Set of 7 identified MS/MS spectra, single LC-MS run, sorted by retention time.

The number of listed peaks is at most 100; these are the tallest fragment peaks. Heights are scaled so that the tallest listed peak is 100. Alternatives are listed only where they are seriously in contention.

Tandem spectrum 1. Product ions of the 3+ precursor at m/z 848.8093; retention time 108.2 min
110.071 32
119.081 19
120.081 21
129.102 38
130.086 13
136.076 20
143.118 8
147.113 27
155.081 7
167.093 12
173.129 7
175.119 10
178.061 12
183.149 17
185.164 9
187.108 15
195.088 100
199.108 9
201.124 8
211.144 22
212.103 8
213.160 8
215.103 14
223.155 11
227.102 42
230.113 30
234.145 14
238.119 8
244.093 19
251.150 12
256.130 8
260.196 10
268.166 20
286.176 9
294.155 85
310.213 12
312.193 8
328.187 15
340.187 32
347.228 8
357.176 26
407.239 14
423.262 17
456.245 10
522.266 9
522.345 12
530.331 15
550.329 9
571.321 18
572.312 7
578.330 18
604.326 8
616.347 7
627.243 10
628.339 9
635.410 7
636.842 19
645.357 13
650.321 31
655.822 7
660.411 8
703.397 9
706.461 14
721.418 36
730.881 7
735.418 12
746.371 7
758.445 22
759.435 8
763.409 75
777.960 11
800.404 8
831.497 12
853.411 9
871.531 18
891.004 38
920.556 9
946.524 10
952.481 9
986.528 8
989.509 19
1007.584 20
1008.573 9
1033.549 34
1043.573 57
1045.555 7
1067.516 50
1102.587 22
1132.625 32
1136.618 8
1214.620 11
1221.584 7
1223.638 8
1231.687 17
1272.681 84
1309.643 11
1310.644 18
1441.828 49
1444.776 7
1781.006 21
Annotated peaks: {"y(1)+ +K": 147.11, "y(2)+ +S": 234.15, "y(3)+ +L": 347.23, "y(5)+ +QE": 604.33, "y(6)+ +V": 703.40, "y(7)+ +K": 831.50, "y(8)+ +D": 946.52, "y(9)+ +S": 1033.55, "y(10)+ +V": 1132.63, "y(11)+ +V": 1231.69, "y(11)++": 616.35, "y(13)+ +PL": 1441.83, "y(13)++": 721.42, "y(14)++ +L": 777.96, "y(16)+ +PE": 1781.01, "y(16)++": 891.00, "b(2)+ +GH": 195.09, "b(3)+ +V": 294.16, "b(4)+ +I": 407.24, "b(5)+ +D": 522.27, "b(6)+ +Q": 650.32, "b(7)+ +I": 763.41, "b(9)+ +PE": 989.51, "b(10)+ +L": 1102.59, "y(1)-H2O+": 129.10, "y(1)-NH3+": 130.09, "b(7)-NH3+": 746.37, "a(2)+": 167.09, "a(7)+": 735.42, "LS-CO internal": 173.13, "IP-CO internal": 183.15, "VI-CO internal": 185.16, "VS internal": 187.11, "PE-CO internal": 199.11, "LS internal": 201.12, "IP internal": 211.14, "VI internal": 213.16, "PE internal": 227.10, "DQ internal": 244.09, "VVS-H2O internal": 268.17, "VVS internal": 286.18, "PLV internal": 310.21, "VID internal": 328.19, "IPE internal": 340.19, "IDQ internal": 357.18, "VIDQ internal": 456.25, "immonium H": 110.07}
ID: GHVIDQIPELPLVVSDKVQELSK via the M+1 peak (very strong)
Formula: C114H191N29O36; Bond coverage: 18 of 22; Neutral mass: 2543.406 Da (M+1 peak)

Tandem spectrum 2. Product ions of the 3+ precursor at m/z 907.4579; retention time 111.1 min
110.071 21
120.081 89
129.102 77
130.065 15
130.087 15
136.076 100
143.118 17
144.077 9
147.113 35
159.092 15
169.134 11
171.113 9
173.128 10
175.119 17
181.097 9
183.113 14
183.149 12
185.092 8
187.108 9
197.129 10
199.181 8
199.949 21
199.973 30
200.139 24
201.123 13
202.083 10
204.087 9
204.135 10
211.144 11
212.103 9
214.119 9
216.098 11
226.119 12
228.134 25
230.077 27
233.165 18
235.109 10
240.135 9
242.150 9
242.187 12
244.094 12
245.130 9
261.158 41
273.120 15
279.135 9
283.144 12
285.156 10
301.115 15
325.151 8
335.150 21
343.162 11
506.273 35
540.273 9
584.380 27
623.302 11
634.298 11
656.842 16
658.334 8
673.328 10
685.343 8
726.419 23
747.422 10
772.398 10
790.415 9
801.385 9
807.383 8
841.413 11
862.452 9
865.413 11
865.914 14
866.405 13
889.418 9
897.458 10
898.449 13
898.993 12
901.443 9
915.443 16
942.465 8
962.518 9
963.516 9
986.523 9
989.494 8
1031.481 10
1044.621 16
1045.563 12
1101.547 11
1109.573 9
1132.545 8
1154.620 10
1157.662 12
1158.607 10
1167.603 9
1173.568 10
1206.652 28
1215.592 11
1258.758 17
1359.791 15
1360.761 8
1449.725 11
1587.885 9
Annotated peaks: {"y(1)+ +K": 147.11, "y(2)+ +G": 204.14, "y(3)+ +G": 261.16, "y(6)+ +PLL": 584.38, "y(9)+ +TNY": 962.52, "y(11)+ +PF": 1206.65, "y(13)+ +NE": 1449.73, "y(20)++": 1109.57, "b(2)+ +DN": 230.08, "b(22)++": 1173.57, "y(1)-H2O+": 129.10, "y(1)-NH3+": 130.09, "y(2)-NH3+": 187.11, "a(2)+": 202.08, "precursor-NH3+++": 901.44, "TGG internal": 216.10, "LGG internal": 228.13, "GGE internal": 244.09, "NTG internal": 273.12, "GGGE internal": 301.12, "immonium F": 120.08, "immonium Y": 136.08, "y(9)+ 13C": 963.52}
ID: DNTGGGEGIEVLKNEPFTNYPLLGGK via the M+1 peak (strong)
Formula: C120H187N31O41; Bond coverage: 10 of 25; Neutral mass: 2719.352 Da (M+1 peak)

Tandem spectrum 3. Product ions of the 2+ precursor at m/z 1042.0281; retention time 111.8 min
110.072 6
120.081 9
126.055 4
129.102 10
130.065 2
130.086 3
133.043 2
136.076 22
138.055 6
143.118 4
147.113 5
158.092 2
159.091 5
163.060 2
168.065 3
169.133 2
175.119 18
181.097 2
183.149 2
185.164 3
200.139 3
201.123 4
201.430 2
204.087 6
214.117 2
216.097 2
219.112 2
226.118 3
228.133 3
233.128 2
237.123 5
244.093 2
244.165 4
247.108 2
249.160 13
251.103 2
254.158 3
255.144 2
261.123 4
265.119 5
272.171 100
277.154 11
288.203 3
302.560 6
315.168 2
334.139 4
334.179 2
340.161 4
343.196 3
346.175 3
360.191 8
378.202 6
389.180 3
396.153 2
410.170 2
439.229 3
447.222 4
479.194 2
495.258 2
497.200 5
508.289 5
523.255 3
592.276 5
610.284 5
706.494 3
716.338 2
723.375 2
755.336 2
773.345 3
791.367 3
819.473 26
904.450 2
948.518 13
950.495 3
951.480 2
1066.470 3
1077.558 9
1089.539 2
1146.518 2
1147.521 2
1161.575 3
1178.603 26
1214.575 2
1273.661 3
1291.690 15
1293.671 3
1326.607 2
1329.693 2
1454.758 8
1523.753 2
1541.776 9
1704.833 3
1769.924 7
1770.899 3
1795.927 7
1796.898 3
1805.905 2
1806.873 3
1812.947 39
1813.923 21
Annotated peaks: {"y(1)+ +R": 175.12, "y(2)+ +L": 288.20, "y(4)+ +GY": 508.29, "y(7)+ +PTL": 819.47, "y(8)+ +E": 948.52, "y(9)+ +E": 1077.56, "y(10)+ +T": 1178.60, "y(11)+ +L": 1291.69, "y(12)+ +Y": 1454.76, "y(13)+ +S": 1541.78, "y(14)+ +Y": 1704.83, "y(15)+ +T": 1805.91, "b(2)+ +IY": 277.15, "b(3)+ +T": 378.20, "b(6)+ +YSY": 791.37, "b(7)+ +L": 904.45, "y(1)-NH3+": 158.09, "y(10)-NH3+": 1161.58, "y(11)-H2O+": 1273.66, "y(13)-H2O+": 1523.75, "b(3)-H2O+": 360.19, "b(4)-H2O+": 523.26, "b(5)-H2O+": 610.28, "b(6)-H2O+": 773.35, "a(2)+": 249.16, "LGY internal": 334.18, "immonium Y": 136.08}
ID: IYTYSYLTEEPTLGYLR via the M+1 peak (very strong)
Formula: C98H144N20O30; Bond coverage: 12 of 16; Neutral mass: 2082.042 Da (M+1 peak)

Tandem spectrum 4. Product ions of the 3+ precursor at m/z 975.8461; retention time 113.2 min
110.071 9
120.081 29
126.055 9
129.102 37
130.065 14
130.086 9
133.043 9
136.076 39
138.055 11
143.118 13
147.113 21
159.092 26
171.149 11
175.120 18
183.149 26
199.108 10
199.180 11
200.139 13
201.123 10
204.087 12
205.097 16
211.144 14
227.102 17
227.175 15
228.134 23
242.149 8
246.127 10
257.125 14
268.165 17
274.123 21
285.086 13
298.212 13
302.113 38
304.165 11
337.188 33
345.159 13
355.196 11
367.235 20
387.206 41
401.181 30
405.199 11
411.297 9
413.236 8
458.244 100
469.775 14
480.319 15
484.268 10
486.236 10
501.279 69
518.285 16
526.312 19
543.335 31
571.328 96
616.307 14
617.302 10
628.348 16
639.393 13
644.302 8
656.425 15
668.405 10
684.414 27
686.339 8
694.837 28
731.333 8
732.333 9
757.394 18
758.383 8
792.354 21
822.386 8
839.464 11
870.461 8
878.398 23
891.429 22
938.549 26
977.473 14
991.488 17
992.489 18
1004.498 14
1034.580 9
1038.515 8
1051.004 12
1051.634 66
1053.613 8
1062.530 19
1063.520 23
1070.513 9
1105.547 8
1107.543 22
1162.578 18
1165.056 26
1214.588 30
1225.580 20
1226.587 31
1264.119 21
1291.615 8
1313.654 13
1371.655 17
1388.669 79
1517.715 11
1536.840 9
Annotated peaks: {"y(1)+ +K": 147.11, "y(3)+ +EE": 405.20, "y(4)+ +L": 518.29, "y(6)+ +C(+57.02)N": 792.35, "y(7)+ +V": 891.43, "y(8)+ +I": 1004.50, "y(9)+ +T": 1105.55, "y(10)+ +G": 1162.58, "y(11)+ +E": 1291.62, "y(12)+ +P": 1388.67, "y(12)++": 694.84, "b(2)+ +KA": 200.14, "b(6)+": 668.41, "b(8)+ +GN": 839.46, "b(9)+ +V": 938.55, "b(9)++": 469.78, "b(10)+ +L": 1051.63, "b(10)++": 526.31, "b(15)+": 1536.84, "y(1)-H2O+": 129.10, "y(1)-NH3+": 130.09, "y(12)-NH3+": 1371.66, "y(12)-NH3++": 686.34, "b(10)-NH3+": 1034.58, "PIG internal": 268.17, "PIGS internal": 355.20, "PIGSM internal": 486.24, "immonium C(cam)": 133.04}
ID: KANLQIGNVLPIGSMPEGTIVC(+57.02)NLEEK via the M+1 peak (very strong)
Formula: C126H214N34O41S2; Bond coverage: 15 of 26; Neutral mass: 2924.516 Da (M+1 peak)

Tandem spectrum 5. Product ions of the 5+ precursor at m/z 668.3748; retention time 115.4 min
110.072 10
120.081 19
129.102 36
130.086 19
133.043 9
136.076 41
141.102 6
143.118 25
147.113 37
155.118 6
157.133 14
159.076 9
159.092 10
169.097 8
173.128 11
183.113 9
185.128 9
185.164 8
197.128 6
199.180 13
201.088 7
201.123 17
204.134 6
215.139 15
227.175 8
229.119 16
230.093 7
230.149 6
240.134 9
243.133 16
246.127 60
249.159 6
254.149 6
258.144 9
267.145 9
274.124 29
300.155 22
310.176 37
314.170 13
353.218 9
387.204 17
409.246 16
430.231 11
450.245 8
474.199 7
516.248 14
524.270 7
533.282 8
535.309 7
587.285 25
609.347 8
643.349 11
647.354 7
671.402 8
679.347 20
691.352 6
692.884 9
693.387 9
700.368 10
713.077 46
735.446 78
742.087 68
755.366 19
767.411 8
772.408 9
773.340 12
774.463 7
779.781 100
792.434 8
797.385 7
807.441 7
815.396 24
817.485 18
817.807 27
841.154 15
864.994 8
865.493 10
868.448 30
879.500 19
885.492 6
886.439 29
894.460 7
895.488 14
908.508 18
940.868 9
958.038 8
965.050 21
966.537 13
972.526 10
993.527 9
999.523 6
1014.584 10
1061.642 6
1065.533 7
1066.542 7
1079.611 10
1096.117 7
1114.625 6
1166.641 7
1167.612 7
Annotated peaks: {"y(1)+ +K": 147.11, "y(2)+ +Y": 310.18, "y(3)+ +V": 409.25, "y(4)+ +D": 524.27, "y(11)++": 671.40, "y(12)++ +K": 735.45, "y(18)+++": 713.08, "y(19)+++ +S": 742.09, "y(20)+++ +L": 779.78, "y(21)+++ +I": 817.49, "y(22)+++ +A": 841.15, "y(23)+++ +D": 879.50, "y(25)+++ +AL": 940.87, "b(2)+ +C(+57.02)L": 274.12, "b(3)+ +I": 387.20, "b(4)+ +E": 516.25, "b(5)+ +A": 587.29, "b(6)+ +L": 700.37, "b(7)+ +D": 815.40, "b(8)+ +A": 886.44, "b(9)+ +I": 999.52, "y(1)-H2O+": 129.10, "y(1)-NH3+": 130.09, "y(9)-NH3+": 1114.63, "b(7)-H2O+": 797.39, "a(1)+": 133.04, "a(2)+": 246.13, "AL-CO internal": 157.13, "LS-CO internal": 173.13, "LS-H2O internal": 183.11, "AL internal": 185.13, "LI-CO internal": 199.18, "EA internal": 201.09, "LS internal": 201.12, "IE-CO internal": 215.14, "LI internal": 227.18, "LD internal": 229.12, "IE internal": 243.13, "ALD internal": 300.16, "IEA internal": 314.17, "immonium Y": 136.08}
ID: C(+57.02)LIEALDAILSPTRPTDKPLRLPLQDVYK via the M+2 peak (very strong)
Formula: C150H251N39O44S; Bond coverage: 16 of 28; Neutral mass: 3336.838 Da (M+2 peak)

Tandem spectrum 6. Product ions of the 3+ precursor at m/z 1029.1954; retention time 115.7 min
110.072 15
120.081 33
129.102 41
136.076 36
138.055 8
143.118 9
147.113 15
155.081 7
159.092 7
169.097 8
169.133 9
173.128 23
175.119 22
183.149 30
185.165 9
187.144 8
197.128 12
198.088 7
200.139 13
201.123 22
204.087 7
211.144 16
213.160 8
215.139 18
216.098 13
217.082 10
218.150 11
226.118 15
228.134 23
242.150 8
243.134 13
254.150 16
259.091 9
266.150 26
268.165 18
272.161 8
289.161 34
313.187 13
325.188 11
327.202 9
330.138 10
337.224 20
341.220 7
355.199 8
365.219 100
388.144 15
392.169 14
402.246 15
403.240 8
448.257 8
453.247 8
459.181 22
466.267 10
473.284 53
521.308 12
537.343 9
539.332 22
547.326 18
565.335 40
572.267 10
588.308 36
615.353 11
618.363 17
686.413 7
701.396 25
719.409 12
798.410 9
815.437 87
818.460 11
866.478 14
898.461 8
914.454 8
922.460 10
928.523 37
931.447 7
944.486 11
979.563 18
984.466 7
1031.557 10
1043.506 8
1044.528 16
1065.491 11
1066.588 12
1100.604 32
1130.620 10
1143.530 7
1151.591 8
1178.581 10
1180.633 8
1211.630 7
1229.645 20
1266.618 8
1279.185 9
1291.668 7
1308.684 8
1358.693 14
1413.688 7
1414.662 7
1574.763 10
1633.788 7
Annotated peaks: {"y(1)+ +R": 175.12, "y(2)+ +N": 289.16, "y(3)+ +I": 402.25, "y(4)+ +A": 473.28, "y(5)+ +D": 588.31, "y(6)+ +L": 701.40, "y(7)+ +N": 815.44, "y(8)+ +I": 928.52, "y(10)+ +AT": 1100.60, "y(11)+ +E": 1229.65, "y(12)+ +E": 1358.69, "y(14)+ +SE": 1574.76, "b(2)+ +TV": 201.12, "b(5)+ +PPA": 466.27, "b(6)+ +V": 565.34, "b(8)+ +PG": 719.41, "b(11)+ +VTF": 1066.59, "y(7)-NH3+": 798.41, "y(11)-H2O+": 1211.63, "b(5)-H2O+": 448.26, "b(6)-H2O+": 547.33, "a(2)+": 173.13, "a(6)+": 537.34, "VPG internal": 254.15, "PPA internal": 266.15, "PAV internal": 268.17, "AVPG internal": 325.19, "INL internal": 341.22, "PGVT internal": 355.20, "VPPA internal": 365.22, "PAVPGV internal": 521.31, "PGVTFL internal": 615.35, "immonium F": 120.08}
ID: TVPPAVPGVTFLSGGQSEEEATINLDAINR via the M+3 peak (strong); or TVPPAVPGVTFLSGGQ(+0.98)SEEEATINLDAINR via the M+2 peak (very weak)
A deamidated peptide is hard to tell from a heavier isotope of the unmodified one.
Formula: C134H216N36O47; Bond coverage: 17 of 29; Neutral mass: 3084.564 Da (M+3 peak)

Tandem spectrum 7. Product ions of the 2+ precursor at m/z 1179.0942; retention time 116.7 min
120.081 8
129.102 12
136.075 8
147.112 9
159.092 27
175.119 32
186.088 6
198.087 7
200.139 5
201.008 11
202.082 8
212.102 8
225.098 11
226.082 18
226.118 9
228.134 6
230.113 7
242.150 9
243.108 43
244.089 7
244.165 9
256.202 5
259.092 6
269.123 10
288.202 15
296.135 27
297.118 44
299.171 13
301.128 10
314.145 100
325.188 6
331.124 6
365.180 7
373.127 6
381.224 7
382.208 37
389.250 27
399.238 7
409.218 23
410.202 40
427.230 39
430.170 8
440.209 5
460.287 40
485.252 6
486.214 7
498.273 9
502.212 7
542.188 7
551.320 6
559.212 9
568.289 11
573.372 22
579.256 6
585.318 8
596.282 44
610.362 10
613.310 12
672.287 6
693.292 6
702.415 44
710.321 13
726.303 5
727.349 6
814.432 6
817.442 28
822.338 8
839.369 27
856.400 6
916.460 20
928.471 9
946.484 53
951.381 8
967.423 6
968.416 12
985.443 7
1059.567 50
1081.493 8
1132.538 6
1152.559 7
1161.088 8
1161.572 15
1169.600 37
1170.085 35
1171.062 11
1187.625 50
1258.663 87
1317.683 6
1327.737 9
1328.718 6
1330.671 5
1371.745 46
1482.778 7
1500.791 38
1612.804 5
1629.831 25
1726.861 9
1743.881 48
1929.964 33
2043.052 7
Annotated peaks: {"y(1)+ +R": 175.12, "y(2)+ +L": 288.20, "y(3)+ +T": 389.25, "y(4)+ +A": 460.29, "y(5)+ +I": 573.37, "y(6)+ +E": 702.42, "y(7)+ +D": 817.44, "y(8)+ +E": 946.48, "y(9)+ +I": 1059.57, "y(10)+ +Q": 1187.63, "y(11)+ +A": 1258.66, "y(12)+ +L": 1371.75, "y(13)+ +E": 1500.79, "y(14)+ +E": 1629.83, "y(15)+ +N": 1743.88, "y(16)+ +W": 1929.96, "y(17)+ +L": 2043.05, "b(2)+ +QN": 243.11, "b(3)+ +A": 314.15, "b(4)+ +L": 427.23, "b(5)+ +W": 613.31, "b(6)+ +N": 727.35, "b(7)+ +E": 856.40, "b(8)+ +E": 985.44, "y(8)-H2O+": 928.47, "y(13)-H2O+": 1482.78, "y(14)-NH3+": 1612.80, "y(15)-NH3+": 1726.86, "b(2)-H2O+": 225.10, "b(2)-NH3+": 226.08, "b(3)-H2O+": 296.14, "b(3)-NH3+": 297.12, "b(4)-H2O+": 409.22, "b(4)-NH3+": 410.20, "b(5)-NH3+": 596.28, "b(6)-NH3+": 710.32, "b(7)-NH3+": 839.37, "b(8)-H2O+": 967.42, "b(8)-NH3+": 968.42, "b(9)-NH3+": 1081.49, "a(5)+": 585.32, "precursor-NH3++": 1170.09, "NA internal": 186.09, "QI internal": 242.15, "EE internal": 259.09, "NAL internal": 299.17, "WN internal": 301.13, "WNE internal": 430.17, "NALW internal": 485.25, "WNEE internal": 559.21, "immonium W": 159.09}
ID: QNALWNEELAQIEDEIATLR via the M+1 peak (very strong)
Formula: C102H162N28O36; Bond coverage: 18 of 19; Neutral mass: 2356.174 Da (M+1 peak)

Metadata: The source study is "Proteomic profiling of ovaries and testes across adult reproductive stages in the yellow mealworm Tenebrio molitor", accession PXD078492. The sample is from Tenebrio molitor. Conditions of this sample: material: ovary; time: 1 days post-eclosion. enzyme=trypsin. Fragmentation by HCD; spectra measured on Q Exactive HF.